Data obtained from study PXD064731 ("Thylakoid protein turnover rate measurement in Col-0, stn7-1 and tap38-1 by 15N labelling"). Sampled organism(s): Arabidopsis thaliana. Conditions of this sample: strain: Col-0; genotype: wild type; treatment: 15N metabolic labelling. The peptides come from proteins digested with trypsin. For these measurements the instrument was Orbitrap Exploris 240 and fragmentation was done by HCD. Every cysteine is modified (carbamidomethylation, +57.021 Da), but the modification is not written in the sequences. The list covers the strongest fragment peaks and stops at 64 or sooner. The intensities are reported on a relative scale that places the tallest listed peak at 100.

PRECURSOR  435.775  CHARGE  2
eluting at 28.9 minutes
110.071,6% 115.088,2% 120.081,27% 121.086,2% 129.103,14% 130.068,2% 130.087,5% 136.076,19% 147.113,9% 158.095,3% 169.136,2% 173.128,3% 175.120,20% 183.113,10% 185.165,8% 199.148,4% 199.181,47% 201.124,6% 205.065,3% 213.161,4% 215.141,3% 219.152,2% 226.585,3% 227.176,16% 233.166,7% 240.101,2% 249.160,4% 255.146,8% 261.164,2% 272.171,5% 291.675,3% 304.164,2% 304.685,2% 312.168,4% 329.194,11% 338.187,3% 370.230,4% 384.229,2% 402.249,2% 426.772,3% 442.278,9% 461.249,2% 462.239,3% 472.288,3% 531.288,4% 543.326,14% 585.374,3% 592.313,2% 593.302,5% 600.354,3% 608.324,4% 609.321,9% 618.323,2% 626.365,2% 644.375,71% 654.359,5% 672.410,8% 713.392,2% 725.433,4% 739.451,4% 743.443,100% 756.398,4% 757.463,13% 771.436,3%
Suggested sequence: LLTTLGPR 99%
Modified residues: none | Theoretical neutral mass: 869.5335 Da | Matched intensity: 42% | Backbone bonds with an ion: 7 of 7 | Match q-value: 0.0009 | Neutral mass: 869.535 Da
Peak identities:
y6	644.375
a2	199.181
y1	175.120
b2	227.176
y5	543.326
y7	757.463
y3	329.194
y4	442.278
y2-NH3	255.146
y2	272.171
y7-H2O 2+	370.230
y3-NH3	312.168
y7-H2O	739.451
int. LT	215.141
y1-NH3	158.095
precursor-H2O 2+	426.772
y6-H2O	626.365